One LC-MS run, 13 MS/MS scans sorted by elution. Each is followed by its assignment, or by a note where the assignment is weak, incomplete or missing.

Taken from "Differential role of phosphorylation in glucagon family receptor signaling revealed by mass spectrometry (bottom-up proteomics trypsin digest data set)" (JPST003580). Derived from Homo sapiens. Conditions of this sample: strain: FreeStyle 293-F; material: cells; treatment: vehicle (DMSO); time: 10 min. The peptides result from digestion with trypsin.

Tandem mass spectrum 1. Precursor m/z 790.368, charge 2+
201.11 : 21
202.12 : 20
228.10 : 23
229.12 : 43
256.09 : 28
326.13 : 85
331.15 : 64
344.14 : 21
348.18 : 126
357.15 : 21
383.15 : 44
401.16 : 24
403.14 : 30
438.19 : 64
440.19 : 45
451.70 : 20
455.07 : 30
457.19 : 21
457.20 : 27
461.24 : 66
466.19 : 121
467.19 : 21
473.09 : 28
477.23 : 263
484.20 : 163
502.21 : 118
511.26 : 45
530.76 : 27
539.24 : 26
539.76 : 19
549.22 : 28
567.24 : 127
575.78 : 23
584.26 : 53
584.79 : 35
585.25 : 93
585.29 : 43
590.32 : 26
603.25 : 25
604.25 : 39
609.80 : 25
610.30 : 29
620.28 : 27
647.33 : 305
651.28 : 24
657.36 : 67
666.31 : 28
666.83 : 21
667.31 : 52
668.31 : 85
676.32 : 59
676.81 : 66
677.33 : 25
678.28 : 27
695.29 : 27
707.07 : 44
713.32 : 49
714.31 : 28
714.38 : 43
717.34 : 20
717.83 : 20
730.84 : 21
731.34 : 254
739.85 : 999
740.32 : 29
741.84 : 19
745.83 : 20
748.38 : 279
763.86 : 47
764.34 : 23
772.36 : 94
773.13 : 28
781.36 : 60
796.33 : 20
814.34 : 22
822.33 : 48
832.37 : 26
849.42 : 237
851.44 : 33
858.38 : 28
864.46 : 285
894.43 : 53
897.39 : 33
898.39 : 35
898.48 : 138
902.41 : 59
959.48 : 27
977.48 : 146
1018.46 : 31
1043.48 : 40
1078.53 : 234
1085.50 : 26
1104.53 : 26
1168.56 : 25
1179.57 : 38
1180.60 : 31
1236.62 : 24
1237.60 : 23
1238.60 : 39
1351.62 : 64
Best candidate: EVDGTTQTTGIENSK
Assignment confidence: high
Cleavages seen: 10 of 14 | Residues the ladder does not order: E1-V2, G10-I11, N13-K15
Annotated peaks:
- 229.12: b2
- 326.13: b3-H2O
- 331.15: y3-NH3
- 344.14: b3
- 348.18: y3
- 383.15: b4-H2O
- 401.16: b4
- 477.23: y4
- 484.20: b5-H2O
- 502.21: b5
- 530.76: y10-H2O(2+)
- 539.76: y10(2+)
- 585.25: b6-H2O
- 603.25: b6
- 609.80: y12-H2O(2+)
- 610.30: y12-NH3(2+)
- 647.33: y6
- 667.31: y13-H2O(2+)
- 676.32: y13(2+)
- 676.81: y13(2+) iso1
- 713.32: b7-H2O
- 717.34: y14-NH3(2+)
- 748.38: y7
- 781.36: parent-H2O(2+)
- 814.34: b8-H2O
- 832.37: b8
- 849.42: y8
- 959.48: y9-H2O
- 977.48: y9
- 1078.53: y10
- 1085.50: b11-H2O
- 1179.57: y11
- 1351.62: y13

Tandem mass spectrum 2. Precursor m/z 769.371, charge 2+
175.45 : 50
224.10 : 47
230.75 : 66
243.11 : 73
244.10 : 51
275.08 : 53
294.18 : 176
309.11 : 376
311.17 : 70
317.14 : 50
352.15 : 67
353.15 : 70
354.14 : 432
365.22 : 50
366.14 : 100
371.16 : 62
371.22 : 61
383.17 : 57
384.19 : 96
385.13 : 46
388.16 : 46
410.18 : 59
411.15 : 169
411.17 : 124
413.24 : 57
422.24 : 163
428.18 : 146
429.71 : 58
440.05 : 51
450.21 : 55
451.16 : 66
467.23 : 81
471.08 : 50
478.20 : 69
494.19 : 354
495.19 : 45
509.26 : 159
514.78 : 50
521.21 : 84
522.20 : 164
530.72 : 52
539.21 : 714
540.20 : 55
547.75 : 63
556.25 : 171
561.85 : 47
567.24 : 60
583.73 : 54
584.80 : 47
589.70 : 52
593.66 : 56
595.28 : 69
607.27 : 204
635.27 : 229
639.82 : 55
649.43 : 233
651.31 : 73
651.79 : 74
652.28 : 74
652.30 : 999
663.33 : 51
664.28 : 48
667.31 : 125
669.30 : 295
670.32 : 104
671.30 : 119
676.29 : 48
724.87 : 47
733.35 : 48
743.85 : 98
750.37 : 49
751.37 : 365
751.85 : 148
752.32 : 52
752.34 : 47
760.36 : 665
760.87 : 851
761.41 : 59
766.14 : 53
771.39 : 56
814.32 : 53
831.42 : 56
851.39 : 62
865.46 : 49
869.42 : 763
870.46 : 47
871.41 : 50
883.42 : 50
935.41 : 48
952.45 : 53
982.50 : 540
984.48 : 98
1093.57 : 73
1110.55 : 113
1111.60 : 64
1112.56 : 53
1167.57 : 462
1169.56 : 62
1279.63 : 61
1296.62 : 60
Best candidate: (cam)-QGQGQLVTC(cam)SGAFK
Assignment confidence: low
Annotated peaks:
- 243.11: b2
- 294.18: y2
- 354.14: b3-NH3
- 371.16: b3
- 410.18: b4-H2O
- 411.17: b4-NH3
- 422.24: y4
- 509.26: y5
- 539.21: b5-NH3
- 556.25: b5
- 639.82: y12-NH3(2+)
- 652.28: y6-NH3
- 652.30: b6-NH3
- 669.30: y6
- 750.37: b7-H2O
- 751.37: b7-NH3
- 752.34: y7-H2O
- 760.36: parent-H2O(2+)
- 760.87: parent-H2O(2+) iso1
- 851.39: y8-H2O
- 869.42: y8
- 982.50: y9
- 1110.55: y10
- 1167.57: y11

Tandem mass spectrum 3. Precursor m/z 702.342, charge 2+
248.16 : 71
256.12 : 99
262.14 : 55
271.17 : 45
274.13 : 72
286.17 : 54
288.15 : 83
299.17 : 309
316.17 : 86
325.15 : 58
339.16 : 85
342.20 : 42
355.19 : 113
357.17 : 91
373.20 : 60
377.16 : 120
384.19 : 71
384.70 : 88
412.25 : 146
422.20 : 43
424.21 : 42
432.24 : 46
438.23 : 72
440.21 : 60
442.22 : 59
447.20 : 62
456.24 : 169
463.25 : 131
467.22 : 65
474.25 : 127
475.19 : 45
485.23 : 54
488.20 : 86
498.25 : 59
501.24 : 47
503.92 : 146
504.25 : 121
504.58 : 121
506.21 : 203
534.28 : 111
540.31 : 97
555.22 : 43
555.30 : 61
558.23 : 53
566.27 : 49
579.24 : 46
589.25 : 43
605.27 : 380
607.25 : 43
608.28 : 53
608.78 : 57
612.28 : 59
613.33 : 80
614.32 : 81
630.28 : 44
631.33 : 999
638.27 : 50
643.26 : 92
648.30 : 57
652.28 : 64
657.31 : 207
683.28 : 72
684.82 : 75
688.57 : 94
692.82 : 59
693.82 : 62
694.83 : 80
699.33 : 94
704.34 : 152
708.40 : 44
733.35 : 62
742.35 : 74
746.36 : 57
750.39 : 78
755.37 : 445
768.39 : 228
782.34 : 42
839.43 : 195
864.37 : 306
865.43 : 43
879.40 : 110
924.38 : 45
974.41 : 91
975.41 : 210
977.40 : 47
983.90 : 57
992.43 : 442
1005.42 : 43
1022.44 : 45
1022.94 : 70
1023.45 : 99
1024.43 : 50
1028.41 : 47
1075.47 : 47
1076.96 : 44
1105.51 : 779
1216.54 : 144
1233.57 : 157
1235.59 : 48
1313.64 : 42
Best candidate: (cam)-LQIQC(cam)VVEDDK
Assignment confidence: fairly high
Cleavages seen: 9 of 10 | Residues the ladder does not order: D10-K11
Annotated peaks:
- 262.14: y2
- 299.17: b2
- 377.16: y3
- 412.25: b3
- 488.20: y4-H2O
- 501.24: int(IQC(cam)V)
- 506.21: y4
- 540.31: b4
- 605.27: y5
- 608.28: y10-H2O(2+)
- 608.78: y10-NH3(2+)
- 693.82: parent-NH3(2+)
- 704.34: y6
- 864.37: y7
- 974.41: y8-H2O
- 975.41: y8-NH3
- 992.43: y8
- 1105.51: y9
- 1216.54: y10-NH3
- 1233.57: y10

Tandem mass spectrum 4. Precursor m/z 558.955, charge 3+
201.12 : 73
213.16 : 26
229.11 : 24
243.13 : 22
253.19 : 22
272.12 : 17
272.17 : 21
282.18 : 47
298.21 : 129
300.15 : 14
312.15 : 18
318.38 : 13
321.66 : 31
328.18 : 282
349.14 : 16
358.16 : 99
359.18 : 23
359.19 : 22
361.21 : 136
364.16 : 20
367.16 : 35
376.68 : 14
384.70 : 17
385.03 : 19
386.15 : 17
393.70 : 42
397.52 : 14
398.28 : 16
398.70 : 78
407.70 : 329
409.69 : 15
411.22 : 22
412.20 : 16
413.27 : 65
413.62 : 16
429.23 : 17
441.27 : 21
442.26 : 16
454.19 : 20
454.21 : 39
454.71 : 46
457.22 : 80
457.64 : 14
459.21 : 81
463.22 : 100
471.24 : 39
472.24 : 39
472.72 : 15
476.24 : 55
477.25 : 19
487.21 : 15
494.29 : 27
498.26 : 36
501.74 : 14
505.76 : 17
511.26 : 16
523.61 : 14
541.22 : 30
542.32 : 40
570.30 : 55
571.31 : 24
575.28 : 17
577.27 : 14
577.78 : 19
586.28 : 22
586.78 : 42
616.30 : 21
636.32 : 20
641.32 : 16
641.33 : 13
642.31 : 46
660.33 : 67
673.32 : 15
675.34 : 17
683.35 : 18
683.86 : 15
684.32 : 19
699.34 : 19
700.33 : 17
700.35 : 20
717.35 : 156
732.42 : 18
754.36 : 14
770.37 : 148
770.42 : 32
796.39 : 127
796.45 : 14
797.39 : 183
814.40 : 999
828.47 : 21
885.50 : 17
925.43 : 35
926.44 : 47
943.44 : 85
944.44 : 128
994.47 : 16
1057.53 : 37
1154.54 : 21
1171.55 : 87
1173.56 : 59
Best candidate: none found

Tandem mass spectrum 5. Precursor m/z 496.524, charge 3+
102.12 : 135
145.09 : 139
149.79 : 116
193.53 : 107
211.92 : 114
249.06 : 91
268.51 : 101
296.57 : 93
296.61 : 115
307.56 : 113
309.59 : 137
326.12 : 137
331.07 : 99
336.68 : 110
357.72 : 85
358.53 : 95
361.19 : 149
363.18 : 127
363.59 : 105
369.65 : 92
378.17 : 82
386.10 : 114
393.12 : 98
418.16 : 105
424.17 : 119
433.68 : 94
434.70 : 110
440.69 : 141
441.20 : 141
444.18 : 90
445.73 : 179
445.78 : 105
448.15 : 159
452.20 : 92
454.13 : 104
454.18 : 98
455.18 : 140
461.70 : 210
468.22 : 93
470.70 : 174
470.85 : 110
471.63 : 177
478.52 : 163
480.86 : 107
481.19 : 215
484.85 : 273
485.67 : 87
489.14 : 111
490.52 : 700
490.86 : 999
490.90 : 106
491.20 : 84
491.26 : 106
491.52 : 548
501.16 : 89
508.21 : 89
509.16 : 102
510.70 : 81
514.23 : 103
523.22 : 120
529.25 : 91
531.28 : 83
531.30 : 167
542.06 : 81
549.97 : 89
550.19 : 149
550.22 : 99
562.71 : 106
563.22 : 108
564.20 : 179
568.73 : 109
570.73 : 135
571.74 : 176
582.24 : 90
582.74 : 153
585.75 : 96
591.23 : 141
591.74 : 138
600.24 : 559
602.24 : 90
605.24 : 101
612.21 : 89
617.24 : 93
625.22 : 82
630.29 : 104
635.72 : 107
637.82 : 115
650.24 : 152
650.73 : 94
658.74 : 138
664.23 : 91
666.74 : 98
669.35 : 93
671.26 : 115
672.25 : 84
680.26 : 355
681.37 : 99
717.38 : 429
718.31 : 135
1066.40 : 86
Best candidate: QC(cam)GSDGQWGLWR, carrying a calcium ion in place of two protons (+37.947 Da) at an undetermined site
Assignment confidence: fairly high
Annotated peaks:
- 361.19: y2
- 490.52: parent-H2O(3+)
- 490.86: parent-NH3(3+)
- 531.30: y4
- 563.22: y9-NH3(2+)
- 571.74: y9(2+)
- 600.24: y10(2+)
- 671.26: y11-H2O(2+)
- 680.26: y11(2+)
- 717.38: y5

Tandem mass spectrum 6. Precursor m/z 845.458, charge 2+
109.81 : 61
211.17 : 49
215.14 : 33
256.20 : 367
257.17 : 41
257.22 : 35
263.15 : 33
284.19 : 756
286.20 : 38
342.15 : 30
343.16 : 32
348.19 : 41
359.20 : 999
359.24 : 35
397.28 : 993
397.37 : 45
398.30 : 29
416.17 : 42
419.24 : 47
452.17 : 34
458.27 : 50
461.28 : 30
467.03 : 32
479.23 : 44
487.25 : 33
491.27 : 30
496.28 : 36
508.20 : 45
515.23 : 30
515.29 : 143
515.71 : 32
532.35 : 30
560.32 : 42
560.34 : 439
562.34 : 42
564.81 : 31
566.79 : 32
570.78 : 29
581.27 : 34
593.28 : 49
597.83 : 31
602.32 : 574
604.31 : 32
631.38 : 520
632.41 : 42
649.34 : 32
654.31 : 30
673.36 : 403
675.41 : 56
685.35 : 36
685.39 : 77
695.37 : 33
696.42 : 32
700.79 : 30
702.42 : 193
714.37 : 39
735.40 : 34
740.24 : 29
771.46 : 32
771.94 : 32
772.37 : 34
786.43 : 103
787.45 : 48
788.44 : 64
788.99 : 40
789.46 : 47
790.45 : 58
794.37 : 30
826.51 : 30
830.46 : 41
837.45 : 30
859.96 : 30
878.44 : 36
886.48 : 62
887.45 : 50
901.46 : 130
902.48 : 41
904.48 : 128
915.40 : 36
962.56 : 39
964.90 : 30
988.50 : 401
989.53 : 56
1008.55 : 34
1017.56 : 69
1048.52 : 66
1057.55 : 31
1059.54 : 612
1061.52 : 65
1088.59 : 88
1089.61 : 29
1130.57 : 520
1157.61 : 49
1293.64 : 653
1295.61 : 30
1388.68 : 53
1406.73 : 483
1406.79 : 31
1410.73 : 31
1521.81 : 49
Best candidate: (cam)-LLIYAASDLASGVPSR
Assignment confidence: medium
Annotated peaks:
- 256.20: a2
- 284.19: b2
- 348.19: int(IYA)
- 359.20: y3
- 397.28: b3
- 458.27: y4
- 515.29: y5
- 532.35: a4
- 560.34: b4
- 602.32: y6
- 631.38: b5
- 673.36: y7
- 702.42: b6
- 786.43: y8
- 789.46: b7
- 886.48: b8-H2O
- 901.46: y9
- 904.48: b8
- 988.50: y10
- 1017.56: b9
- 1059.54: y11
- 1088.59: b10
- 1130.57: y12
- 1157.61: b11-H2O
- 1293.64: y13
- 1388.68: y14-H2O
- 1406.73: y14
- 1410.73: b14-H2O

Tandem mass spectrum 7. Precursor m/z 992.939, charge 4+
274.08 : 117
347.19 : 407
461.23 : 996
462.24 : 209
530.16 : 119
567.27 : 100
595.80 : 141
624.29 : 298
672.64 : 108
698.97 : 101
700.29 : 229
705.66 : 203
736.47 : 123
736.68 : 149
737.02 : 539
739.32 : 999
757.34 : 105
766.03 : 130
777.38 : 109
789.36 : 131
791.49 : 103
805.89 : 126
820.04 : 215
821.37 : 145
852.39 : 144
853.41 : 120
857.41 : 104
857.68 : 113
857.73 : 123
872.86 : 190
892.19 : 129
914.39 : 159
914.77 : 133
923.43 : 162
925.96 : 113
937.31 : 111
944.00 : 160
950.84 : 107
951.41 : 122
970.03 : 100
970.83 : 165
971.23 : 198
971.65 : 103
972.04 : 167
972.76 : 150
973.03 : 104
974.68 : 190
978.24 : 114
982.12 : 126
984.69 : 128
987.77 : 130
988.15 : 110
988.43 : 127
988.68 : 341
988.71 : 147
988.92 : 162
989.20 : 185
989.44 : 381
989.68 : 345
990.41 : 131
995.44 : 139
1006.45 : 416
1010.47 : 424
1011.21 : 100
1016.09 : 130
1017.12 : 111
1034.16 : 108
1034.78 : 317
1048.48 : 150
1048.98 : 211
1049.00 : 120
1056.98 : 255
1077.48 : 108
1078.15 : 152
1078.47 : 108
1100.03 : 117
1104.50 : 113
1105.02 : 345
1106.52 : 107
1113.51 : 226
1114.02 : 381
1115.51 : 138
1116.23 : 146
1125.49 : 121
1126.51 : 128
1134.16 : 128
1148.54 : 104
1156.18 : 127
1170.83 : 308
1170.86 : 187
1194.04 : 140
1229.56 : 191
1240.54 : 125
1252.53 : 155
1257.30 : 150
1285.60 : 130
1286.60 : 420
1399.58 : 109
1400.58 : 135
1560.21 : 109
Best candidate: DDKPVNC(cam)H(cam)QYDGLVELATIC(cam)ALC(cam)NDSALDYNEAK
Assignment confidence: very low
Not ruled out: (cam)-DDKPVNC(cam)HQYDGLVELATIC(cam)ALC(cam)NDSALDYNEAK (very low); DDKPVNC(cam)HQYDGLVE(cam)LATIC(cam)ALC(cam)NDSALDYNEAK (very low)
Annotated peaks (top candidate):
- 347.19: y3
- 461.23: y4
- 624.29: y5
- 700.29: y12(2+)
- 739.32: y6
- 852.39: y7
- 857.41: b22(3+)
- 914.39: b15(2+)
- 923.43: y8
- 988.43: parent-H2O(4+)
- 988.68: parent-NH3(4+)
- 1006.45: b17(2+)
- 1010.47: y9
- 1016.09: b26(3+)
- 1048.48: b18-NH3(2+)
- 1048.98: b18-NH3(2+) iso1
- 1056.98: b18(2+)
- 1077.48: b28(3+)
- 1104.50: b19-H2O(2+)
- 1105.02: b19-NH3(2+)
- 1113.51: b19(2+)
- 1114.02: b19(2+) iso1
- 1125.49: y10
- 1285.60: b22(2+)
- 1399.58: y12
- 1400.58: y12 iso1

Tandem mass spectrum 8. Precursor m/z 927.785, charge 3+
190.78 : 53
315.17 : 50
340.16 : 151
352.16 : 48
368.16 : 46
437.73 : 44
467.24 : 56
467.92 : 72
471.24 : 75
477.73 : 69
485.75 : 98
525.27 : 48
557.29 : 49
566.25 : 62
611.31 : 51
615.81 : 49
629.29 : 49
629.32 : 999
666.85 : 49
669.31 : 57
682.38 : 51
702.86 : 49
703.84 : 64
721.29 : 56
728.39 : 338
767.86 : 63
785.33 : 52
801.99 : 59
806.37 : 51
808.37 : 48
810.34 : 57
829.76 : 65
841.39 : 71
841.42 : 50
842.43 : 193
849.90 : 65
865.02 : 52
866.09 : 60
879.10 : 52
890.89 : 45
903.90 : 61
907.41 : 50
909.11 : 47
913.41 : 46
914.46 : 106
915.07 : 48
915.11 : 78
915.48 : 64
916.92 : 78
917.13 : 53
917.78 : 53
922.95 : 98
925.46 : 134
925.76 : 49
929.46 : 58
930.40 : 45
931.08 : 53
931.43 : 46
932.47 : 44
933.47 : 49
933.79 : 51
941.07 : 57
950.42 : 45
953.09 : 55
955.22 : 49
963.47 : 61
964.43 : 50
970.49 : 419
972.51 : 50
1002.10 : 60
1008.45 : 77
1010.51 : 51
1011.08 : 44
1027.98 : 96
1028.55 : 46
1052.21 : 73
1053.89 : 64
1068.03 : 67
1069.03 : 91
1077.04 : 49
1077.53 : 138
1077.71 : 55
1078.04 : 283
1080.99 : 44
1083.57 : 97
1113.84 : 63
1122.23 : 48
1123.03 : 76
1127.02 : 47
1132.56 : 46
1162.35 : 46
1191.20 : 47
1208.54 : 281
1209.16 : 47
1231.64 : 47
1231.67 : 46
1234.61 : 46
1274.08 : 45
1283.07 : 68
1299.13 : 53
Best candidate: (cam)-EKPYFPIPEEYTFIQNVPLEDR
Assignment confidence: very low
Annotated peaks:
- 315.17: b2
- 485.75: y8(2+)
- 525.27: int(YTFI)
- 611.31: y5-H2O
- 615.81: y10(2+)
- 629.32: y5
- 728.39: y6
- 767.86: b12-NH3(2+)
- 841.39: b13-NH3(2+)
- 842.43: y7
- 849.90: b13(2+)
- 914.46: b7-H2O
- 916.92: y15-NH3(2+)
- 925.46: y15(2+)
- 932.47: b7
- 933.47: b7 iso1
- 970.49: y8
- 1068.03: b17-H2O(2+)
- 1077.04: b17(2+)
- 1083.57: y9

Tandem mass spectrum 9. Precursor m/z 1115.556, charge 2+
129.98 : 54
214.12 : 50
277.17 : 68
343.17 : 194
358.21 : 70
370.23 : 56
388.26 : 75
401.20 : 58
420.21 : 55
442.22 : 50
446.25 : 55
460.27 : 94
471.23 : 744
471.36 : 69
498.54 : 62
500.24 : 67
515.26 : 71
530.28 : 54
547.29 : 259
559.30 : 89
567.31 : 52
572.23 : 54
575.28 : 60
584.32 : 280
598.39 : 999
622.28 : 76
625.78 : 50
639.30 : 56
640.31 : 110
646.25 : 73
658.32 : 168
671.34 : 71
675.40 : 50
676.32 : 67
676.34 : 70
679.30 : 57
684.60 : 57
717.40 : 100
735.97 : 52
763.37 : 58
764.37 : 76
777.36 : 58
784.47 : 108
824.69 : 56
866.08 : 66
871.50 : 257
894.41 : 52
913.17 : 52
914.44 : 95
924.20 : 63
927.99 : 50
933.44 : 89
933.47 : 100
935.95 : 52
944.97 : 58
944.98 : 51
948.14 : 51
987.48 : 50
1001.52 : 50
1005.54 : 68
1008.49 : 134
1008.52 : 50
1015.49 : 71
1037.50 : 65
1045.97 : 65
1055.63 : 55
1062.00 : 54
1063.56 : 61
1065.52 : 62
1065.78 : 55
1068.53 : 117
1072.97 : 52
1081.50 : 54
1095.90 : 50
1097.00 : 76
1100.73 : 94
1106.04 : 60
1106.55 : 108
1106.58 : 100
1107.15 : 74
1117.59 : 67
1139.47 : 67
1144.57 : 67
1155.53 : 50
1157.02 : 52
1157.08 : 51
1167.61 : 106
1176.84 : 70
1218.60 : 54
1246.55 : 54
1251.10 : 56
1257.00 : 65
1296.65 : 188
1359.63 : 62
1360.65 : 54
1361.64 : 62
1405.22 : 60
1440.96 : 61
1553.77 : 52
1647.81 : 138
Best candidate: (cam)-VWQISDQTC(cam)AISWPLLQK
Assignment confidence: medium
Annotated peaks:
- 343.17: b2
- 388.26: y3
- 471.23: b3
- 515.26: int(WQIS)
- 584.32: b4
- 598.39: y5
- 671.34: b5
- 784.47: y6
- 871.50: y7
- 914.44: b7
- 935.95: y16-NH3(2+)
- 987.48: a8
- 1015.49: b8
- 1037.50: y17(2+)
- 1055.63: y9
- 1106.55: parent-H2O(2+)
- 1246.55: b10
- 1359.63: b11

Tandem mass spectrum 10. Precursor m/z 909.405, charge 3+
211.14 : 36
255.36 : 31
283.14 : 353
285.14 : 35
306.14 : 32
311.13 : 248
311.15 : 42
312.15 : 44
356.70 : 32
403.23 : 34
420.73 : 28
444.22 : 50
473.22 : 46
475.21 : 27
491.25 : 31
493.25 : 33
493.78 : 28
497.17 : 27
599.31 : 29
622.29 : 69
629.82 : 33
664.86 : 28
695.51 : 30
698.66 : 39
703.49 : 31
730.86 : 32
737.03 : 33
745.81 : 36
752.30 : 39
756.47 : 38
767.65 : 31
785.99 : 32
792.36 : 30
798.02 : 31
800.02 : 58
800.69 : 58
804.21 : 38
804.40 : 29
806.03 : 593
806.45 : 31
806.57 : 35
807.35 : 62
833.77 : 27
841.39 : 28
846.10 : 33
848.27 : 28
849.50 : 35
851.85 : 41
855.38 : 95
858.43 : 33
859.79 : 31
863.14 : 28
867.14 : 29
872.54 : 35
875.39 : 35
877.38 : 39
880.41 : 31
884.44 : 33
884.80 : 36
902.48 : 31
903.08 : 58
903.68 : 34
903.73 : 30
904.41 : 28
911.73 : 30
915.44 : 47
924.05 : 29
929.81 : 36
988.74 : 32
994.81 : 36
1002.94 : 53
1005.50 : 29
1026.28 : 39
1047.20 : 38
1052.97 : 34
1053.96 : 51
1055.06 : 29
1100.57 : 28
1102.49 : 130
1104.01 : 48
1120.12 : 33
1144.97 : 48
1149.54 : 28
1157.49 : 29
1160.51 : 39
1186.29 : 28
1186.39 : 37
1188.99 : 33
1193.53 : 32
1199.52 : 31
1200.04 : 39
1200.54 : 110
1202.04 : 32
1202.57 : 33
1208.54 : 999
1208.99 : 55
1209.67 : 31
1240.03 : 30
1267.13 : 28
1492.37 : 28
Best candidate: unassigned

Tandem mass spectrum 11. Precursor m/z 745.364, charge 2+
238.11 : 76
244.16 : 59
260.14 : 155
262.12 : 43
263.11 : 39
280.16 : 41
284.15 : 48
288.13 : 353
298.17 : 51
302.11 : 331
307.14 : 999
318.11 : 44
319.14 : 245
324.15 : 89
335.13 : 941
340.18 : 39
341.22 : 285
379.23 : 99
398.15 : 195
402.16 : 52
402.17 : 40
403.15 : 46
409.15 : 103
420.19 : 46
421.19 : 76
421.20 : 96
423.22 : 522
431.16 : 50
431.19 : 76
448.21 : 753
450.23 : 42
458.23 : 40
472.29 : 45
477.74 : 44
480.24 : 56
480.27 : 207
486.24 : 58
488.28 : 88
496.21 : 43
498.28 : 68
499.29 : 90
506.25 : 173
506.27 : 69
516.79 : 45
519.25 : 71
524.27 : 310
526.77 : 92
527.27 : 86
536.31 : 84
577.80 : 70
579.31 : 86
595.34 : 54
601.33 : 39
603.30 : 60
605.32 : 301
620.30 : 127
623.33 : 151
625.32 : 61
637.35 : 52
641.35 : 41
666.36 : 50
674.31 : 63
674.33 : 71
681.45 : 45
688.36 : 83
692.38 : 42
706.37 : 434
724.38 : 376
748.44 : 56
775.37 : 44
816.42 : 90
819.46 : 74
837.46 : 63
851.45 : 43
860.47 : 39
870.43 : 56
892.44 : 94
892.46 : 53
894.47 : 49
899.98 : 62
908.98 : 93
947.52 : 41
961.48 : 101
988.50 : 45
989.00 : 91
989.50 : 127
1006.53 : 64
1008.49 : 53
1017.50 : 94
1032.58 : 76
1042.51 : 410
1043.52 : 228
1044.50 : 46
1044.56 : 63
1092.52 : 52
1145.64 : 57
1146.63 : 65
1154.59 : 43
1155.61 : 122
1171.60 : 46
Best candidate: not identified

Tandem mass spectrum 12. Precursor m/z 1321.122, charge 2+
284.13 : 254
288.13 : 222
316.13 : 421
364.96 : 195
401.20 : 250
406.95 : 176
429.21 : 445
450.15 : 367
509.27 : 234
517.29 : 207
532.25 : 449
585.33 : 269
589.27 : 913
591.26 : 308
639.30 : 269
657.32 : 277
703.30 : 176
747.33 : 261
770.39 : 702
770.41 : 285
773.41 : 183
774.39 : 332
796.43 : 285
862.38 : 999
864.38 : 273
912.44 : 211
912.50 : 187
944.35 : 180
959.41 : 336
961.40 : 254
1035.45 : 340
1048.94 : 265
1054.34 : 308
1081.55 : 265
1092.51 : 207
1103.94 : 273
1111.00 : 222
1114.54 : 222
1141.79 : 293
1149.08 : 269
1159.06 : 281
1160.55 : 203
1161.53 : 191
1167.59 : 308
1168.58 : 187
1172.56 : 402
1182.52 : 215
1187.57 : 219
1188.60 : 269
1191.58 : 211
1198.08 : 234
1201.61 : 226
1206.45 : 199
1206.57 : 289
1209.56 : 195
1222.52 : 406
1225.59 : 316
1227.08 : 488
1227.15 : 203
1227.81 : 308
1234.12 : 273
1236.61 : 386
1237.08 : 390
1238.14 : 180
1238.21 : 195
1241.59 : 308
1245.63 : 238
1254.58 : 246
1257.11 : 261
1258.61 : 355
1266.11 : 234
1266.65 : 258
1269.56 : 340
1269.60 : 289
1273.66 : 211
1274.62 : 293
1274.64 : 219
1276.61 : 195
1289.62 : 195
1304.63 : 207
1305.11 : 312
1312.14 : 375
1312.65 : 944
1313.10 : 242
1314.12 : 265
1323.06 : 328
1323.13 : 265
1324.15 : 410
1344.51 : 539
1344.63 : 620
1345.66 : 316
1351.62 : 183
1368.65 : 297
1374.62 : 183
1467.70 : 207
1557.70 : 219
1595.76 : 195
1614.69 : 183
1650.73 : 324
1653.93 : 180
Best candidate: EWIIDLPQNEDIEAIC(cam)LGQGWAA
Assignment confidence: fairly high
Cleavages seen: 8 of 22 | Residues the ladder does not order: E1-W2, I4-D5, P7-E13, A14-I15, C16-L17, Q19-A23
Annotated peaks:
- 288.13: a2
- 316.13: b2
- 429.21: b3
- 532.25: y5
- 589.27: y6
- 639.30: b5-H2O
- 657.32: b5
- 770.41: b6
- 862.38: y8
- 1092.51: b9-NH3
- 1312.14: parent-H2O(2+)
- 1312.65: parent-H2O(2+) iso1
- 1595.76: b13

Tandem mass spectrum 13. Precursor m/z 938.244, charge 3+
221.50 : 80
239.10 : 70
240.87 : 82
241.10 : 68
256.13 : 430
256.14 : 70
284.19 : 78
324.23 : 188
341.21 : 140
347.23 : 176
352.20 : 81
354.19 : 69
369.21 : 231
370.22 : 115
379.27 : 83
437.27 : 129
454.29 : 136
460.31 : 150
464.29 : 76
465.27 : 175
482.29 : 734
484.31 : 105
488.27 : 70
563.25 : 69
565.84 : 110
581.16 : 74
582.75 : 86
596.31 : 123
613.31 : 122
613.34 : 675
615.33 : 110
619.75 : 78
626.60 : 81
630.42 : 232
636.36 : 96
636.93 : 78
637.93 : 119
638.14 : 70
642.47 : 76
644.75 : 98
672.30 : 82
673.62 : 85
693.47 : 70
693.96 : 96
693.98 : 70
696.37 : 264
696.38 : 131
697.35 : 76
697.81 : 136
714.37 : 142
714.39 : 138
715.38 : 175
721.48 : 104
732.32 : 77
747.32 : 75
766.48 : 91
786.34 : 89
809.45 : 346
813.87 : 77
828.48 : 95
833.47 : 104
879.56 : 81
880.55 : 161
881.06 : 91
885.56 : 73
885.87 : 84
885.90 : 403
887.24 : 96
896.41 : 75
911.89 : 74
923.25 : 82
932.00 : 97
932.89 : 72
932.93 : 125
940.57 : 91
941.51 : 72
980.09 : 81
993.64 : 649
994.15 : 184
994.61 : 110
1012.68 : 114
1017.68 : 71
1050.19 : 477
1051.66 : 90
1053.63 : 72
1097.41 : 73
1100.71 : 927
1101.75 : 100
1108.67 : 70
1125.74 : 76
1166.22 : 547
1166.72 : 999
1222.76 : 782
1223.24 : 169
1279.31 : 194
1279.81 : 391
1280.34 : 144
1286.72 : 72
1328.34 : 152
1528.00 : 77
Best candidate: (cam)-TPILMTILINFLIFIRILGILLSK
Assignment confidence: low
Annotated peaks:
- 256.13: b2
- 324.23: int(PIL)
- 341.21: a3
- 347.23: y3
- 369.21: b3
- 460.31: y4
- 464.29: b4-H2O
- 482.29: b4
- 613.34: b5
- 630.42: y6
- 636.93: y11(2+)
- 693.47: y12(2+)
- 696.38: b6-H2O
- 714.39: b6
- 809.45: b7-H2O
- 880.55: y15(2+)
- 885.56: y23(3+)
- 940.57: b8
- 993.64: y17(2+)
- 1012.68: y9
- 1050.19: y18(2+)
- 1053.63: b9
- 1100.71: y19(2+)
- 1125.74: y10
- 1166.22: y20(2+)
- 1166.72: y20(2+) iso1
- 1222.76: y21(2+)
- 1279.31: y22(2+)
- 1279.81: y22(2+) iso1